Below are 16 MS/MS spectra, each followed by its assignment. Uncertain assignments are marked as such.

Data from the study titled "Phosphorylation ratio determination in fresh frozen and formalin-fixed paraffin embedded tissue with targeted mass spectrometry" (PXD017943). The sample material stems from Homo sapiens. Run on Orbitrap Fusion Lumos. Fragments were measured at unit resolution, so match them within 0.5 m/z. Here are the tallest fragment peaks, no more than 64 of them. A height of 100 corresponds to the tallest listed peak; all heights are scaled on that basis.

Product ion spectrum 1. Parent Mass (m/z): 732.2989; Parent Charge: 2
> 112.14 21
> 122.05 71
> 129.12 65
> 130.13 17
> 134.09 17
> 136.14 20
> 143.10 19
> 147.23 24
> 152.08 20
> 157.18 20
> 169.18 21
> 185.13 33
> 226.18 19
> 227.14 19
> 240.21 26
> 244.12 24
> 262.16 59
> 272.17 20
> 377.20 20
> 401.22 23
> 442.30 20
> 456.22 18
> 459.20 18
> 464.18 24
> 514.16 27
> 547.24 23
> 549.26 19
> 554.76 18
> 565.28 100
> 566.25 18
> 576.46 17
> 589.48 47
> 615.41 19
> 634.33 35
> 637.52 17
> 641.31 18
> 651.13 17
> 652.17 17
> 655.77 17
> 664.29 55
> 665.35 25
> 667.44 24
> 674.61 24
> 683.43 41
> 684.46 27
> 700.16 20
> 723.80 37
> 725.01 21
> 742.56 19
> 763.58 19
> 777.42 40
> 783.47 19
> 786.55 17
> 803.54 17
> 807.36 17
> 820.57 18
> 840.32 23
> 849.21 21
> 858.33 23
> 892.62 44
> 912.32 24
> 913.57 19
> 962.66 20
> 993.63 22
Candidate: S(+79.97)TSDTDLVTSDSR
How sure: 50%
Next best: ST(+79.97)SDTDLVTSDSR (30%); STS(+79.97)DTDLVTSDSR (15%)
Protein: E3 ubiquitin-protein ligase HECW1 (HECW1, Q76N89)
Marked peaks, assuming the first: y2 262.16, y3 377.20, y4 464.18, y5 565.28, y6 664.29, y7 777.42, y8 892.62, y9 993.63, y10^2+ 554.76, y1-H2O 157.18, y2-H2O 244.12, y5-H2O 547.24, parent-H3PO4^2+ 683.43, y5 13C 566.25, y6 13C 665.35

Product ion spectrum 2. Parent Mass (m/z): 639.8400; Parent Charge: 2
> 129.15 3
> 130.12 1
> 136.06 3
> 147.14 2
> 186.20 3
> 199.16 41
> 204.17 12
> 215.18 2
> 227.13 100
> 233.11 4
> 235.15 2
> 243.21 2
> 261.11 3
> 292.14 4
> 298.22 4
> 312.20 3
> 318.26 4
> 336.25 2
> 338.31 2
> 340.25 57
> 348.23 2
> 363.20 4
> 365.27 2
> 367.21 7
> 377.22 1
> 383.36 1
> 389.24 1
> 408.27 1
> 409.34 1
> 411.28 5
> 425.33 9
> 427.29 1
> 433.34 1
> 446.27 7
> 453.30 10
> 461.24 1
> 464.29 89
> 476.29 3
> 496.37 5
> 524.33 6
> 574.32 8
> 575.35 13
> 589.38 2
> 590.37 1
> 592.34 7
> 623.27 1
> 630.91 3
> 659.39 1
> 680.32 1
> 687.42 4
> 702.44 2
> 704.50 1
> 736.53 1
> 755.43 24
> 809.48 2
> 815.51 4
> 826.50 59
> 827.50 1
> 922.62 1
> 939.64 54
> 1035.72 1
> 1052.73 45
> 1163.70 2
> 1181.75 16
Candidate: none found

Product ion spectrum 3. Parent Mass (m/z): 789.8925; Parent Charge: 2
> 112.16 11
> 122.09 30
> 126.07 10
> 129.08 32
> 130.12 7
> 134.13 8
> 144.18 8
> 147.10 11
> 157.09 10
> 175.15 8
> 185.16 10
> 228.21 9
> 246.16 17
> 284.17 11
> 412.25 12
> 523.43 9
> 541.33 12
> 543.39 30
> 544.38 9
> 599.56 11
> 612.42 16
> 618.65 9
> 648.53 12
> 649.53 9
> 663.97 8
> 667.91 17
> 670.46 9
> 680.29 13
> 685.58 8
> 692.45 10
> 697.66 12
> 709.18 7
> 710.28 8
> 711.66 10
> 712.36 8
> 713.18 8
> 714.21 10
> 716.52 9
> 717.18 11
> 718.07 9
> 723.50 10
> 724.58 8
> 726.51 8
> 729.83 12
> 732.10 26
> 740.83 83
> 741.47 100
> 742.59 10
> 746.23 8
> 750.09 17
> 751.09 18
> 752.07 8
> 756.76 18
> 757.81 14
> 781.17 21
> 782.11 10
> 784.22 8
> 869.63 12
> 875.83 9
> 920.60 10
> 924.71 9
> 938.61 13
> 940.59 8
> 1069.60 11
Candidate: SPVKEEAKS(+79.97)PAEVK
How sure: 99%
Next best: none in contention
Explained intensity: 39%
Protein: Neurofilament heavy polypeptide (NEFH, P12036)
Marked peaks: y1 147.10, y2 246.16, y5 543.39, y6 710.28, y11^2+ 648.53, b2 185.16, b3 284.17, b4 412.25, b5 541.33, b6 670.46, b8 869.63, y1-H2O 129.08, y2-H2O 228.21, y6-H3PO4 612.42, y9-H3PO4 940.59, y10-H3PO4 1069.60, b9-H3PO4 938.61, a2 157.09, parent-H3PO4^2+ 740.83, parent-H2O^2+ 781.17, y5 13C 544.38

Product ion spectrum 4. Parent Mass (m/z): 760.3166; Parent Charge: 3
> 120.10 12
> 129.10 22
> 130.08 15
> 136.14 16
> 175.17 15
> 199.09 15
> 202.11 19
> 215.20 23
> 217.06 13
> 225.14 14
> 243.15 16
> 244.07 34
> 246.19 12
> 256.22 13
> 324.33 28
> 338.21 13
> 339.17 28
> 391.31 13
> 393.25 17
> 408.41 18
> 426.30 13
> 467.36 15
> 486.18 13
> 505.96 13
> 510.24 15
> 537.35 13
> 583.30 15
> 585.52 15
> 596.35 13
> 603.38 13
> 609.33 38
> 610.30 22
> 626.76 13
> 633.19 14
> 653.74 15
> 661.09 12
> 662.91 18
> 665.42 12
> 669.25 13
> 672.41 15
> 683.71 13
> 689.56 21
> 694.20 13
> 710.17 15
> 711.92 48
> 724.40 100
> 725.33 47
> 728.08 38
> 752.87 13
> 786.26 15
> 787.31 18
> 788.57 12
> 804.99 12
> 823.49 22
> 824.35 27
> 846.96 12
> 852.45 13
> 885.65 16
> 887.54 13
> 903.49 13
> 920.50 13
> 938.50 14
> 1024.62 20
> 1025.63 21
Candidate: ELNSEVGS(+79.97)ETESNVDSEFAR
How sure: 35%
Next best: ELNSEVGSET(+79.97)ESNVDSEFAR (25%); ELNS(+79.97)EVGSETESNVDSEFAR (25%); ELNSEVGSETES(+79.97)NVDSEFAR (10%)
Protein: Dystrobrevin alpha (DTNA, Q9Y4J8)
Marked peaks, assuming the first: y1 175.17, y2 246.19, y3 393.25, y5 609.33, y6 724.40, y7 823.49, y9 1024.62, b2 243.15, b6 672.41, y8-NH3 920.50, b2-H2O 225.14, b4-H2O 426.30, a2 215.20, parent-H3PO4^3+ 728.08, imm(F) 120.10, y6 13C 725.33

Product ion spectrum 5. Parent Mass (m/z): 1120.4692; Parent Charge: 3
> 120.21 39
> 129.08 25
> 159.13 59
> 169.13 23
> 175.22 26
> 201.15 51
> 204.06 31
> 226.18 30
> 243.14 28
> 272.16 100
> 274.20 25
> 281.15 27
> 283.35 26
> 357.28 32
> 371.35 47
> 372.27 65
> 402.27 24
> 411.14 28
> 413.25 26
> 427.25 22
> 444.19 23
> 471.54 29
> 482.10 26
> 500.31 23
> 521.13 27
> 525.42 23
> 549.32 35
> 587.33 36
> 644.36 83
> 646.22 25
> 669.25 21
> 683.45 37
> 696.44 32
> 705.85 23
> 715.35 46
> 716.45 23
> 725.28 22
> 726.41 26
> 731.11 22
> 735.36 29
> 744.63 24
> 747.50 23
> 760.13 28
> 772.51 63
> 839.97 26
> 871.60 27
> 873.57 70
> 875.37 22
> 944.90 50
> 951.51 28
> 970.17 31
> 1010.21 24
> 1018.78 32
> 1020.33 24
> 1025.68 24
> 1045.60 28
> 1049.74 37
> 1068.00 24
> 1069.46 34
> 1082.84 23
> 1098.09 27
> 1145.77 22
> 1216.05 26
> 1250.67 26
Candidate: SGAWFFGSGPQQTS(+79.97)QDGTLS(+79.97)DTATGAGSEVPR
How sure: 20%
Next best: SGAWFFGSGPQQTSQDGT(+79.97)LS(+79.97)DTATGAGSEVPR (20%); SGAWFFGSGPQQTS(+79.97)QDGT(+79.97)LSDTATGAGSEVPR (10%); SGAWFFGSGPQQT(+79.97)SQDGTLS(+79.97)DTATGAGSEVPR (10%)
Marked peaks, assuming the first: y1 175.22, y2 272.16, y3 371.35, y4 500.31, y5 587.33, y6 644.36, y7 715.35, y8 772.51, y9 873.57, y11 1045.60, b4 402.27, b5 549.32, b6 696.44, b12 1250.67, b14^2+ 760.13, b7-H2O 735.36, b18-H2O^2+ 951.51, imm(F) 120.21, imm(W) 159.13, y7 13C 716.45

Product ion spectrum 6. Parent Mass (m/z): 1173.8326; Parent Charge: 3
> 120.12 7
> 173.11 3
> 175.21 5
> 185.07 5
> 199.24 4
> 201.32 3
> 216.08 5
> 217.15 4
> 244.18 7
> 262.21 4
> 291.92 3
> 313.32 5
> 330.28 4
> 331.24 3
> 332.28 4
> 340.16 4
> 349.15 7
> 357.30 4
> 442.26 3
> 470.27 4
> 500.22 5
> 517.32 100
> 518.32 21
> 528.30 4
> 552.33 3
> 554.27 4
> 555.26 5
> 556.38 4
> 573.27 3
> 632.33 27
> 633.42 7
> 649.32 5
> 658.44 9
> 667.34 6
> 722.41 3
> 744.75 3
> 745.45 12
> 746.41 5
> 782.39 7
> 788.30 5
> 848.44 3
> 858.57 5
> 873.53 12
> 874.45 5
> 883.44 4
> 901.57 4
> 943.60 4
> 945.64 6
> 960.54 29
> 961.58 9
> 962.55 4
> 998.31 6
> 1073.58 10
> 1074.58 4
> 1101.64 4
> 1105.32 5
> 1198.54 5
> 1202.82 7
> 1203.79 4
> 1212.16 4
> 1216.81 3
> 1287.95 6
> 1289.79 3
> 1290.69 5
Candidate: SPSS(+79.97)DLDTDAEGDDFELLDQSELSQLDPASSR
How sure: 40%
Next best: SPS(+79.97)SDLDTDAEGDDFELLDQSELSQLDPASSR (40%); S(+79.97)PSSDLDTDAEGDDFELLDQSELSQLDPASSR (15%)
Protein: Reticulophagy regulator 3 (RETREG3, Q86VR2)
Marked peaks, assuming the first: y1 175.21, y2 262.21, y3 349.15, y5 517.32, y6 632.33, y7 745.45, y8 873.53, y9 960.54, y10 1073.58, y12 1289.79, b2 185.07, b5 554.27, b6 667.34, b7 782.39, b8 883.44, b9 998.31, b11 1198.54, b6-H2O 649.32, b18-H3PO4^2+ 945.64, imm(F) 120.12, y5 13C 518.32, y6 13C 633.42, y7 13C 746.41, y8 13C 874.45, y9 13C 961.58, y10 13C 1074.58

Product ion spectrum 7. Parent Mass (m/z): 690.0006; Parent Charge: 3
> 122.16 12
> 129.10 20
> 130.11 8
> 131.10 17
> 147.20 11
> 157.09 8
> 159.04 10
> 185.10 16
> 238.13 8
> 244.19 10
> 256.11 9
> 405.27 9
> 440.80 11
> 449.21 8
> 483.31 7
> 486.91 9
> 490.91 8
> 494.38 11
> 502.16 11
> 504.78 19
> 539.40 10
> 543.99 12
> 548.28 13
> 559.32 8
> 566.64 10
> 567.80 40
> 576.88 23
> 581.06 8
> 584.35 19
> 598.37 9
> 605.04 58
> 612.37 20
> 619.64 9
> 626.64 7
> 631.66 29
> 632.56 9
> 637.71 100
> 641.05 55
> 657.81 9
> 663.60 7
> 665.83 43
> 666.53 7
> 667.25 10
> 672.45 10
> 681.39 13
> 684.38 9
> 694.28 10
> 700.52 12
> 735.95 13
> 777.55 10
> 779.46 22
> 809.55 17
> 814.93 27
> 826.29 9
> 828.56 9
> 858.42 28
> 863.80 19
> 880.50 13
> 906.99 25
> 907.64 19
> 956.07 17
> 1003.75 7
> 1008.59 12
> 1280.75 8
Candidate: no reliable match

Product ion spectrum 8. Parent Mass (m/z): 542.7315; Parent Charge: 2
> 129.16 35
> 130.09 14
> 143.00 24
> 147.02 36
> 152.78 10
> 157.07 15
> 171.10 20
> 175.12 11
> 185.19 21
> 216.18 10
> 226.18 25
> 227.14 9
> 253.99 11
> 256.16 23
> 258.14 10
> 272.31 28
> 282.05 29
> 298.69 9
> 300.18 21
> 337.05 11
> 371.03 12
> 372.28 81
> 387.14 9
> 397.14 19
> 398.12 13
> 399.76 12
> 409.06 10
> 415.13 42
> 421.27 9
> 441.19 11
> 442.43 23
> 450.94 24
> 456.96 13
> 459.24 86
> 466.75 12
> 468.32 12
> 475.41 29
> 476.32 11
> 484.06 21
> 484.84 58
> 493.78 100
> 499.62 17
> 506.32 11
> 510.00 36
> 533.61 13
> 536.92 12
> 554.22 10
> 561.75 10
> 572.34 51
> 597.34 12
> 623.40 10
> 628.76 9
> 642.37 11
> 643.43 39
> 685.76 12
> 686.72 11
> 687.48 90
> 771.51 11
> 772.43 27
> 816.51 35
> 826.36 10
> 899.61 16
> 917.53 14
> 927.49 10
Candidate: S(+79.97)TEDLSPQK
How sure: 75%
Next best: ST(+79.97)EDLSPQK (25%)
Protein: Erbin (ERBIN, Q96RT1)
Marked peaks, assuming the first: y1 147.02, y3 372.28, y4 459.24, y5 572.34, y6 687.48, y7 816.51, y8 917.53, y1-H2O 129.16, y2-NH3 258.14, b2-H3PO4 171.10, b3-H3PO4 300.18, b4-H3PO4 415.13, parent-H3PO4^2+ 493.78, parent-H2O^2+ 533.61

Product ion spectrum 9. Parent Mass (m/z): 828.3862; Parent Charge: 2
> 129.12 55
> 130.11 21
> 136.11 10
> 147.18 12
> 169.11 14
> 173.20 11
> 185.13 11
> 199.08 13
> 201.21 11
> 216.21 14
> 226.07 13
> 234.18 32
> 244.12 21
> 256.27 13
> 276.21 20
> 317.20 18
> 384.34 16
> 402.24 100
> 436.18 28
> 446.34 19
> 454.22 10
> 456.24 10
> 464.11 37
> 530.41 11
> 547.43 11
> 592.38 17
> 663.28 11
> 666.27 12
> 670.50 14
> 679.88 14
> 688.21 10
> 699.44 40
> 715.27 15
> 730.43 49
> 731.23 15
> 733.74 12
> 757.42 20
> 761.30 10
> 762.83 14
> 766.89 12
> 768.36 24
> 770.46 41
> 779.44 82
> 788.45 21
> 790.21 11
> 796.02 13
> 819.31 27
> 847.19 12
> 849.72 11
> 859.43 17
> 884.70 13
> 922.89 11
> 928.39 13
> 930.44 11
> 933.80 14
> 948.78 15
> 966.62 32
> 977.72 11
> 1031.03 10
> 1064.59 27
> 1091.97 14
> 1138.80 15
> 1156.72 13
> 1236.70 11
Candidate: SGGDFKPTS(+79.97)PSLPASK
How sure: 85%
Next best: SGGDFKPT(+79.97)SPSLPASK (10%); SGGDFKPTSPS(+79.97)LPASK (5%)
Explained intensity: 50%
Protein: Sickle tail protein homolog (KIAA1217, Q5T5P2)
Marked peaks, assuming the first: y1 147.18, y2 234.18, y4 402.24, y7 699.44, y10 1064.59, y12^2+ 670.50, b4 317.20, b5 464.11, b6 592.38, y1-H2O 129.12, y2-H2O 216.21, y4-H2O 384.34, y8-H3PO4 768.36, y10-H3PO4 966.62, b5-H2O 446.34, b9-H3PO4 859.43, b12-H3PO4 1156.72, b12-H2O 1236.70, a5 436.18, parent-H3PO4^2+ 779.44, parent-H2O^2+ 819.31

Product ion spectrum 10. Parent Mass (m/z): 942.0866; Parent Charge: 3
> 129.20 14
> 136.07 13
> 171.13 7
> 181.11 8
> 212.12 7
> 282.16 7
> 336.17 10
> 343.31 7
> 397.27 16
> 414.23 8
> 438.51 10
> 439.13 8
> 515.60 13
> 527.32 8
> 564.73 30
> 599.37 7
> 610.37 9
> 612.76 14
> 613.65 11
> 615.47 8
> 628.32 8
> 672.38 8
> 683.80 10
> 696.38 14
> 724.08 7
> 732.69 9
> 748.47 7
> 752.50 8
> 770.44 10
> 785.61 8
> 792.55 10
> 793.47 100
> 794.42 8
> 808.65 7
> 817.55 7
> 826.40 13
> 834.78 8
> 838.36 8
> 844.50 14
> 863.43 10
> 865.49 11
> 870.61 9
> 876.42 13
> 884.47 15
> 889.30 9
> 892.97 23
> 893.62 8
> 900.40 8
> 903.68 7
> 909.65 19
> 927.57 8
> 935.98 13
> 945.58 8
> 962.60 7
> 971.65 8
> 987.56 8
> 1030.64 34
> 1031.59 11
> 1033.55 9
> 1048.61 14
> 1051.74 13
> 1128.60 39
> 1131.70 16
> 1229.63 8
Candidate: not identified

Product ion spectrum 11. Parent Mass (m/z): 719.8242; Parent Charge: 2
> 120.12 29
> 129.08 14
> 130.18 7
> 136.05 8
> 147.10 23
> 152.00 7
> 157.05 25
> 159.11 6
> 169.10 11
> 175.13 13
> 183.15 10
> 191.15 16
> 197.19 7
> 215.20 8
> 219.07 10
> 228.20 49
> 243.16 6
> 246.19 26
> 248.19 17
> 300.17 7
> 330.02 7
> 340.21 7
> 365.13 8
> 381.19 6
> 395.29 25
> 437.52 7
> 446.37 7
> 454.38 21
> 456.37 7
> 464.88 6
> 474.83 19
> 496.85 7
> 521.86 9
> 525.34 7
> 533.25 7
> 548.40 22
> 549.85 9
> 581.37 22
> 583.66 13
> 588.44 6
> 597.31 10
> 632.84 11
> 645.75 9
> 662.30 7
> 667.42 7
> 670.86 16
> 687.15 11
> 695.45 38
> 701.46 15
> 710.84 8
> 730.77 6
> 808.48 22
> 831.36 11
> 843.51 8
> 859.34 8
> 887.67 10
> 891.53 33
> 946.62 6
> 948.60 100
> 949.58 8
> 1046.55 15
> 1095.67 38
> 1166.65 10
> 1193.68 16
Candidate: SSAFGT(+79.97)LNWFTK
How sure: 99%
Next best: none in contention
Explained intensity: 70%
Protein: Anoctamin-6 (ANO6, Q4KMQ2)
Marked peaks: y2 248.19, y3 395.29, y4 581.37, y5 695.45, y6 808.48, y8 1046.55, y9 1193.68, y9^2+ 597.31, y10^2+ 632.84, b2 175.13, b3 246.19, y1-H2O 129.08, y7-H3PO4 891.53, y7-H3PO4^2+ 446.37, y8-H3PO4 948.60, y8-H3PO4^2+ 474.83, y9-H3PO4 1095.67, y9-H3PO4^2+ 548.40, y9-H2O^2+ 588.44, y10-H3PO4 1166.65, y11-H2O^2+ 667.42, b2-H2O 157.05, b3-H2O 228.20, b6-H3PO4 533.25, b9-H3PO4 946.62, a4 365.13, a2 or y1 147.10, parent-H3PO4^2+ 670.86, parent-H2O^2+ 710.84, imm(F) 120.12, imm(W) 159.11, y8-H3PO4 13C 949.58

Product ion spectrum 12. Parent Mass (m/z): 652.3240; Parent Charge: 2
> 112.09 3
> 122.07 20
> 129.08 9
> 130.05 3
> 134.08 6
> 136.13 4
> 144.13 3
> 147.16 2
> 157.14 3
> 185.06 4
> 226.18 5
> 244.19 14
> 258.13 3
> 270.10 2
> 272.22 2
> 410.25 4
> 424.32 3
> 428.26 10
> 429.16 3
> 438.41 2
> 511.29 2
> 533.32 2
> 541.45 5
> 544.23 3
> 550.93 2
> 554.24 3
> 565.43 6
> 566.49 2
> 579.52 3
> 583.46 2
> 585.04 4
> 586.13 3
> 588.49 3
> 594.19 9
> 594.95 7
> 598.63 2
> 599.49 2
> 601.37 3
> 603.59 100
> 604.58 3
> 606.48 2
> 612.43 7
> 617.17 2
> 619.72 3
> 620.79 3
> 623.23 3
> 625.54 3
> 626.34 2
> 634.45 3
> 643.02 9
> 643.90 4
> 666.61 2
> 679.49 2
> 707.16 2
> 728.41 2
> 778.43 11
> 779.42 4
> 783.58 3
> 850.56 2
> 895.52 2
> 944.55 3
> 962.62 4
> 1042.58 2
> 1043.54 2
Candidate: RLPSSPAS(+79.97)PSPK
How sure: 75%
Next best: RLPSS(+79.97)PASPSPK (15%)
Protein: Band 4.1-like protein 1 (EPB41L1, Q9H4G0)
Marked peaks, assuming the first: y1 147.16, y2 244.19, y4 428.26, b2 270.10, b5 541.45, y2-H2O 226.18, y4-H2O 410.25, b8-H3PO4 778.43, b10-H3PO4 962.62, b10-H2O 1042.58, a1 or y1-H2O 129.08, parent-H3PO4^2+ 603.59, parent-H2O^2+ 643.02, y4 13C 429.16, b8-H3PO4 13C 779.42

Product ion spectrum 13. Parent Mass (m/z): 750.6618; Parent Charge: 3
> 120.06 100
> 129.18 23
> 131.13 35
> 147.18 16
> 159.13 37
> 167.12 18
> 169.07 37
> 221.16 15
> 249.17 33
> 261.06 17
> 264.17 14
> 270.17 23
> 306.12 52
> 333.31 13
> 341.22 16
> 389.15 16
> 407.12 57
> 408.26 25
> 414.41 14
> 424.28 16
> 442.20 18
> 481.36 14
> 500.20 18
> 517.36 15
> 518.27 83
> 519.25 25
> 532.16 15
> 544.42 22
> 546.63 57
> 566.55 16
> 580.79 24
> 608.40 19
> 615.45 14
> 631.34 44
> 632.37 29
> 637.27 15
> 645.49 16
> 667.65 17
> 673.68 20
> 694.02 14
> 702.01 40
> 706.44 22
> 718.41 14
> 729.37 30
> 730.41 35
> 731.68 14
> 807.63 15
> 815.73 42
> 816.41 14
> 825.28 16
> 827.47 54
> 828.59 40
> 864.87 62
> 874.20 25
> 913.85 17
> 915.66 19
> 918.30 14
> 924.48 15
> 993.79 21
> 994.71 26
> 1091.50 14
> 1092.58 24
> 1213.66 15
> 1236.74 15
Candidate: SAFTPATATGSS(+79.97)PS(+79.97)PVLGQGEK
How sure: 85%
Next best: SAFTPATATGS(+79.97)SPS(+79.97)PVLGQGEK (5%)
Explained intensity: 47%
Protein: Intersectin-1 (ITSN1, Q15811)
Marked peaks, assuming the first: y1 147.18, y3 333.31, y3^2+ 167.12, y5 518.27, y6 631.34, y7 730.41, y8 827.47, y8^2+ 414.41, y10 1091.50, y12^2+ 673.68, y13^2+ 702.01, y17^2+ 874.20, b2 159.13, b3 306.12, b4 407.12, y1-H2O 129.18, y5-H2O 500.20, b4-H2O 389.15, b8-H2O 729.37, a2 131.13, parent-H3PO4^3+ 718.41, imm(F) 120.06, y5 13C 519.25

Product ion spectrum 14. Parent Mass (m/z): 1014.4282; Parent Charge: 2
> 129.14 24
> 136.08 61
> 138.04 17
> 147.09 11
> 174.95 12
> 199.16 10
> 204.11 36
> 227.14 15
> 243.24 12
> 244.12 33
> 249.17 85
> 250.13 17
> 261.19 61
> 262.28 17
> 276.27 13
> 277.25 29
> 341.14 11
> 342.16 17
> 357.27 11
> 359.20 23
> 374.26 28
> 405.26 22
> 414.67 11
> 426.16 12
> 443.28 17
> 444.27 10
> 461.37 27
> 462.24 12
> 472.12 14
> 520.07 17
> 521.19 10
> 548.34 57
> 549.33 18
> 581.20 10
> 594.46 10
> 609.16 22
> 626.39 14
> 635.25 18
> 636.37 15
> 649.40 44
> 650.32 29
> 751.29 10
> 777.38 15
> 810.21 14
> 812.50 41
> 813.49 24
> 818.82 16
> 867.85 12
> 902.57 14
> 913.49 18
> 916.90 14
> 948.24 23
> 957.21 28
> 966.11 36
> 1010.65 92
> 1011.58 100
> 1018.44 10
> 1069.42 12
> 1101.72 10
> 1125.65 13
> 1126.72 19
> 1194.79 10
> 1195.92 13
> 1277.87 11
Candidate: YLQDDTS(+79.97)DPTYTSSLGGK
How sure: 65%
Next best: YLQDDT(+79.97)SDPTYTSSLGGK (35%)
Protein: Ephrin type-B receptor 1 (EPHB1, P54762)
Marked peaks, assuming the first: y1 147.09, y2 204.11, y3 261.19, y4 374.26, y5 461.37, y6 548.34, y7 649.40, y8 812.50, y9 913.49, y10 1010.65, y11 1125.65, b2 277.25, b3 405.26, b5 635.25, b8 1018.44, y1-H2O 129.14, y3-H2O 243.24, y4-NH3 357.27, y5-H2O 443.28, a2 249.17, y5 13C 462.24, y6 13C 549.33, y8 13C 813.49

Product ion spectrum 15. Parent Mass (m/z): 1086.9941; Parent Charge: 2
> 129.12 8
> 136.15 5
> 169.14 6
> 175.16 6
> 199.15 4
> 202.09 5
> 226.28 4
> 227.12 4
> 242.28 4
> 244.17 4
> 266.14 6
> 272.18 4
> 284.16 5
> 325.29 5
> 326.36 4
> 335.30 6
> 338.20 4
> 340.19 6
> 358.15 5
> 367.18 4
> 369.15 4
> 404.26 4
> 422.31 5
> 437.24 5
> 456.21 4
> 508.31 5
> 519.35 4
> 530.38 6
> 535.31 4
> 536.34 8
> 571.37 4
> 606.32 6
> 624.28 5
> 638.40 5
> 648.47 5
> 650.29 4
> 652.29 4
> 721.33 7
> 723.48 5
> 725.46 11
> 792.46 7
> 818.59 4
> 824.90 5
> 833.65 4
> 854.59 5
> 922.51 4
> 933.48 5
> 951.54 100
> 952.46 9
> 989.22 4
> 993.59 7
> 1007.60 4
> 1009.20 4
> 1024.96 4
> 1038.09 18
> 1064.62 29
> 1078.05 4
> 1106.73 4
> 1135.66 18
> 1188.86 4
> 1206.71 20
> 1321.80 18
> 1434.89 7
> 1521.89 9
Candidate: NSSS(+79.97)PVSLDAALPESSNVYR
How sure: 65%
Next best: NSS(+79.97)SPVSLDAALPESSNVYR (30%)
Protein: Ubiquitin carboxyl-terminal hydrolase 54 (USP54, Q70EL1)
Marked peaks, assuming the first: y1 175.16, y2 338.20, y3 437.24, y5 638.40, y6 725.46, y7 854.59, y8 951.54, y9 1064.62, y10 1135.66, y11 1206.71, y12 1321.80, y13 1434.89, y14 1521.89, b2 202.09, b4 456.21, b6 652.29, y8-H2O 933.48, b3-NH3 272.18, b4-H3PO4 358.15, b5-H2O 535.31, b5-NH3 536.34, b7-H2O 721.33, a6 624.28, parent-H3PO4^2+ 1038.09, parent-H2O^2+ 1078.05, imm(Y) 136.15, y8 13C 952.46

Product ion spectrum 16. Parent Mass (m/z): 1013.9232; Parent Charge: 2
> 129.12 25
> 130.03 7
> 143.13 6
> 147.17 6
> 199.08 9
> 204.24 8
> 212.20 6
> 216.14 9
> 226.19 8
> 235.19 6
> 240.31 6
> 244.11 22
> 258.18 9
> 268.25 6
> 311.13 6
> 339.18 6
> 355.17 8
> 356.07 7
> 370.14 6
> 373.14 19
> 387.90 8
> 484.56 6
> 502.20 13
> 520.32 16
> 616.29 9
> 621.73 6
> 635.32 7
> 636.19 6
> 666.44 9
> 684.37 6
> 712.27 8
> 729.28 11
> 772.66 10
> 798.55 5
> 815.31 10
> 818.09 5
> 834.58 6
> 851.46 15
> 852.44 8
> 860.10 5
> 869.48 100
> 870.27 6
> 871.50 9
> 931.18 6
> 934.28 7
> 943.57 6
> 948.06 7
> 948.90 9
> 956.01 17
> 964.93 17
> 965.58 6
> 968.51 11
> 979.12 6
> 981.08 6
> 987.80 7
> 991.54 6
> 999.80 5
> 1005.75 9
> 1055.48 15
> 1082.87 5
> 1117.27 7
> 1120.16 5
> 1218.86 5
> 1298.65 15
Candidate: NEEENIY(+79.97)SVPHDSTQGK
How sure: 70%
Next best: NEEENIYS(+79.97)VPHDSTQGK (25%)
Protein: Rho GTPase-activating protein 35 (ARHGAP35, Q9NRY4)
Marked peaks, assuming the first: y1 147.17, y2 204.24, y5 520.32, y6 635.32, y8 869.48, y9 968.51, y10 1055.48, y11 1298.65, b2 244.11, b3 373.14, b4 502.20, b5 616.29, b6 729.28, y1-H2O 129.12, y8-H2O 851.46, b2-H2O 226.19, b3-H2O 355.17, b6-NH3 712.27, a2 216.14, parent-NH3^2+ 1005.75